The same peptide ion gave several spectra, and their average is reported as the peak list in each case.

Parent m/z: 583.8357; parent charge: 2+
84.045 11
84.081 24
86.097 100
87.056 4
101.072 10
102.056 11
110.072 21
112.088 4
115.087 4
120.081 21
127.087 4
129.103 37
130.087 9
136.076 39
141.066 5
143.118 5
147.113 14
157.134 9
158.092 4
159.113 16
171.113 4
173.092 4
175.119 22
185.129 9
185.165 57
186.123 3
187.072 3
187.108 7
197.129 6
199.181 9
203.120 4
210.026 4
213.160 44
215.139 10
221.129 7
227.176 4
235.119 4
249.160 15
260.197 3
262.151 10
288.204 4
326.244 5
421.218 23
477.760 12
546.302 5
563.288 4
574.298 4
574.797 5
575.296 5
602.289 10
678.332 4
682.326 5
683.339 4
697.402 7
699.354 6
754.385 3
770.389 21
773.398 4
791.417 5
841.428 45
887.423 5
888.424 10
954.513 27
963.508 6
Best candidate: VIIAAH(ox)GNSLR 99%
PTMs: oxidation on H6
Chemical formula: C50H87N17O15
Calculated mass: 1165.6568 Da
Explained intensity: 55%
Backbone bonds with an ion: 7 of 10
Identified fragments: 86.097 = imm L/I | 87.056 = imm N | 110.072 = imm H | 112.088 = imm R-NH3 | 157.134 = int. IA-CO | 158.092 = y1-NH3 | 175.119 = y1 | 185.129 = int. IA | 185.165 = a2 | 199.181 = int. II-CO | 213.160 = b2 | 227.176 = int. II | 288.204 = y2 | 326.244 = b3 | 421.218 = y8++ | 477.760 = y9++ | 546.302 = y5 | 682.326 = y6-NH3 | 683.339 = y6-NH3 isotope | 699.354 = y6 | 770.389 = y7 | 841.428 = y8 | 954.513 = y9

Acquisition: The sample derives from Escherichia coli. For these spectra the fragmentation method was HCD.